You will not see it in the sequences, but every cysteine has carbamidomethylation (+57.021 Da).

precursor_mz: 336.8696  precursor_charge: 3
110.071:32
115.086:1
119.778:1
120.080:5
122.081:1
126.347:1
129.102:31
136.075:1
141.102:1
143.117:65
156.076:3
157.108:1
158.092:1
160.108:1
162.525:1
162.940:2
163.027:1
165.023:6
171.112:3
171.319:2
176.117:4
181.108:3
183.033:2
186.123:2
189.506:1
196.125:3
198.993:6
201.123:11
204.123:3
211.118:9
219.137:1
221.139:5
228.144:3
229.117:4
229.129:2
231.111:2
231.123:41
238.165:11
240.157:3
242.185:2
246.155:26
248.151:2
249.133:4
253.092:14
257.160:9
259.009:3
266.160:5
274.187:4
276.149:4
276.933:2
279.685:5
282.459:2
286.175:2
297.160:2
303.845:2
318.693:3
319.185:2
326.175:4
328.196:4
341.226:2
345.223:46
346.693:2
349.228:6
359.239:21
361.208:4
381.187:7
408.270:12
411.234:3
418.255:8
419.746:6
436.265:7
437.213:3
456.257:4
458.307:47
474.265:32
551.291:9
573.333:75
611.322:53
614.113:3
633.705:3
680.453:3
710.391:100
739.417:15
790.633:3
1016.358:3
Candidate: GLKHDIARV (0.99)
PTMs: none; Mass error: -0.6 ppm; Source protein: C-type lectin domain family 17, member A (CLEC17A, Q6ZS10); Precursor neutral mass: 1007.587 Da
Peaks accounted for: 110.071 is immonium H; 141.102 is b3-H2O++; 143.117 is a2; 171.112 is b2; 201.123 is DI-CO internal; 228.144 is AR internal; 229.117 is DI internal; 238.165 is KH-CO internal; 242.185 is LK internal; 253.092 is HD internal; 257.160 is y2-NH3; 266.160 is KH internal; 274.187 is y2; 276.149 is b5++; 328.196 is y3-NH3; 341.226 is IAR internal; 345.223 is y3; 346.693 is y6-H2O++; 381.187 is KHD internal; 408.270 is a4; 411.234 is y7-NH3++; 418.255 is b4-H2O; 419.746 is y7++; 436.265 is b4; 437.213 is HDIA internal; 456.257 is DIAR internal; 458.307 is y4; 551.291 is b5; 573.333 is y5; 710.391 is y6

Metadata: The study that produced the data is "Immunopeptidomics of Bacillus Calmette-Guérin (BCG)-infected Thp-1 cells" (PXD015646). Recorded for this sample: organism: Homo sapiens infected with Mycobacterium bovis BCG; strain: THP-1; material: macrophage-like cells (PMA-differentiated); treatment: infection with BCG-GFP; extract: HLA class I-bound peptides (W6/32 immunoprecipitation); fraction: pooled odd HPLC fractions. The peptides were measured without protease digestion. Measured on Orbitrap Fusion Lumos.